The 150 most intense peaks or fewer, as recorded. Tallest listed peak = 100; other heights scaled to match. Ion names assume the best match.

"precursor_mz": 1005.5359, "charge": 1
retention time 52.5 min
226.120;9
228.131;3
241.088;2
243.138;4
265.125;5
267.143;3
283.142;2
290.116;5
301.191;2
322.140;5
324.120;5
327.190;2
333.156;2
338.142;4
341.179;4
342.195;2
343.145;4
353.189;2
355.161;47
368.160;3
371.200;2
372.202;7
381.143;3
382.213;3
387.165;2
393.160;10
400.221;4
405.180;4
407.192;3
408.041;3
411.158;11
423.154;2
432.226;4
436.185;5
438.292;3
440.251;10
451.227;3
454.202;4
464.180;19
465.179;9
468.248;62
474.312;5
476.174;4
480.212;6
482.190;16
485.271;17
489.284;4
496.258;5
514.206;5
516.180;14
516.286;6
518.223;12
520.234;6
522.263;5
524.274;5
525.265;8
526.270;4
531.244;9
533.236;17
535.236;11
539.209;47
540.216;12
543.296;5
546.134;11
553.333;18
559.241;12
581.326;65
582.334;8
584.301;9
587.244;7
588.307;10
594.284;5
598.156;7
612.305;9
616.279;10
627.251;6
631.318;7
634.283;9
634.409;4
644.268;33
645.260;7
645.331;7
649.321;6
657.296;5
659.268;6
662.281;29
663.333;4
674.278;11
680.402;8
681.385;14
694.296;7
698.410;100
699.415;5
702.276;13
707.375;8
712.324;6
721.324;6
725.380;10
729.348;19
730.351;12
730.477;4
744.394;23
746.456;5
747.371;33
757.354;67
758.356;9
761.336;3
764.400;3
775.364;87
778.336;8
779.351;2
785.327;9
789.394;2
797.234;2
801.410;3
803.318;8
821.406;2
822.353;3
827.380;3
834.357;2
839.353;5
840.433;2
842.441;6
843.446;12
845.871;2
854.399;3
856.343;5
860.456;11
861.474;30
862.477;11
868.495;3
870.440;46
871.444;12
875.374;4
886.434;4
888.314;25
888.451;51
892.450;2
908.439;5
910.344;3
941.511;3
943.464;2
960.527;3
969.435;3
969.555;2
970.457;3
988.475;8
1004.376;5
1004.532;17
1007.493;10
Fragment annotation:
mz,ion
698.41,y6
861.47,y7
405.18,b4
533.24,b5
662.28,b6
775.36,b7
888.45,b8
680.40,y6-H2O
681.39,y6-NH3
387.17,b4-H2O
644.27,b6-H2O
645.26,b6-NH3
757.35,b7-H2O
870.44,b8-H2O
634.28,a6
747.37,a7
860.46,a8
355.16,int(PQE)
468.25,int(PQEL)
518.22,int(YPQE)
581.33,int(PQELI)
582.33,int(PQELI) isotope
699.42,y6 isotope
758.36,b7-H2O isotope
862.48,y7 isotope
871.44,b8-H2O isotope
Best candidate: GSYPQELIV
Reliability: confident
Formula: C46H72N10O15
Monoisotopic mass: 1004.5179 Da
Bond coverage: 7 of 8
Organism: Homo sapiens

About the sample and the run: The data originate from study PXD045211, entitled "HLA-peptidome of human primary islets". Source organism: Homo sapiens. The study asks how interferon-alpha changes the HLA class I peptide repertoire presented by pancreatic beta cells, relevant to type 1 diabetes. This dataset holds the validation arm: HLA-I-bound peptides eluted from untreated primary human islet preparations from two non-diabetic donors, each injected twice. Sample conditions: material: pancreatic islets; clinical group: non-diabetic donor; treatment: none (untreated); extract: HLA class I-bound peptides (W6/32 immunoprecipitation). The peptides were measured without protease digestion. Acquisition instrument: timsTOF SCP.